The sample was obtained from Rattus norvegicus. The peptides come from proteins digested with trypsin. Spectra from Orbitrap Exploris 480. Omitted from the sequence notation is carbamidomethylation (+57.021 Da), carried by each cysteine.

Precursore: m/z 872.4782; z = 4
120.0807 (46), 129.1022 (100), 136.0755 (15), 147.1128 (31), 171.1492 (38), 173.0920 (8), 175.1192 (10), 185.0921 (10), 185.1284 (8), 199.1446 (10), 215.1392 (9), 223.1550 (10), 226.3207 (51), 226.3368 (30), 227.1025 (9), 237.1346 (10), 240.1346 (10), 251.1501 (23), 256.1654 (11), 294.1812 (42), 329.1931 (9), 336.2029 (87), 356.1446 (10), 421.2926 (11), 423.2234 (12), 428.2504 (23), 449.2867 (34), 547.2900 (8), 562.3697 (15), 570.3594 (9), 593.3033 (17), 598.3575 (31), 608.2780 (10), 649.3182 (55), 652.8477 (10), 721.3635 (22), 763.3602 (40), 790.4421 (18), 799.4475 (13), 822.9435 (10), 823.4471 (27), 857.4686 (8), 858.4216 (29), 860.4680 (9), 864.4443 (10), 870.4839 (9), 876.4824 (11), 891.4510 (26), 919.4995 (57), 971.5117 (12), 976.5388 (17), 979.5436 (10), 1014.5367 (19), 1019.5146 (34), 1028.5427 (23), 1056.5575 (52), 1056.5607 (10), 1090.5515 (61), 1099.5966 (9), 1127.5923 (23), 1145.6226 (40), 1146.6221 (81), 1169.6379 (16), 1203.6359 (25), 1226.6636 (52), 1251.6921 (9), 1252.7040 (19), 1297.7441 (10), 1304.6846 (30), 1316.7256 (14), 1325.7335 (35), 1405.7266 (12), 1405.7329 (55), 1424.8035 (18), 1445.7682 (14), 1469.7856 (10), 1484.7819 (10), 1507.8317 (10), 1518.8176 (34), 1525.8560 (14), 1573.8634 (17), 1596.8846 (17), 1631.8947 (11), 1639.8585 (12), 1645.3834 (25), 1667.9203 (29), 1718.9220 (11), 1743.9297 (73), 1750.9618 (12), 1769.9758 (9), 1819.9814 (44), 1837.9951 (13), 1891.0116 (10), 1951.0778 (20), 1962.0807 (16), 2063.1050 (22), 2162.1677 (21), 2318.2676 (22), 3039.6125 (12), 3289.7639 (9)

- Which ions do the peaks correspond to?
  129.1022 (y1-H2O), 336.2029 (b3), 1090.5515 (y9), 919.4995 (b8), 1405.7329 (y12), 649.3182 (y5), 1056.5575 (b9), 1226.6636 (b11), 120.0807 (F immonium), 1819.9814 (y16), 294.1812 (y2), 763.3602 (y6), 171.1492 (a2), 1325.7335 (b12), 449.2867 (b4), 1518.8176 (y13), 1019.5146 (y8), 147.1128 (y1), 1304.6846 (y11), 1667.9203 (b16), 891.4510 (y7), 1203.6359 (y10), 251.1501 (internal HL), 2063.1050 (y19), 2318.2676 (y22), 2162.1677 (y20), 1951.0778 (b19-H2O), 1424.8035 (b13), 976.5388 (b19-NH3++), 1596.8846 (b15), 1169.6379 (b10), 562.3697 (b5), 1525.8560 (b14), 1837.9951 (b18-H2O), 423.2234 (y3), 1750.9618 (b17-H2O), 1631.8947 (y14), 256.1654 (internal GVV), 876.4824 (b17-NH3++), 421.2926 (a4), 1718.9220 (y15), 1891.0116 (y17), 199.1446 (b2), 223.1550 (internal HL-CO), 822.9435 (y30++++), 237.1346 (internal VH), 1297.7441 (a12), 1507.8317 (b14-H2O), 652.8477 (y11++), 356.1446 (internal PEE), 227.1025 (internal PE), 215.1392 (internal IT), 185.1284 (internal LA), 173.0920 (internal TA)

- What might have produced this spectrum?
  VVHLLNDQHLGVVTAATSLITTLAQKNPEEFK
ID confidence: 0.99
Apparently also in the isolation window: GLKEGIPALDNFLDKL (2+, m/z 871.99): 428.2504 (b4), 598.3575 (b6), 864.4443 (y7), 1145.6226 (y10)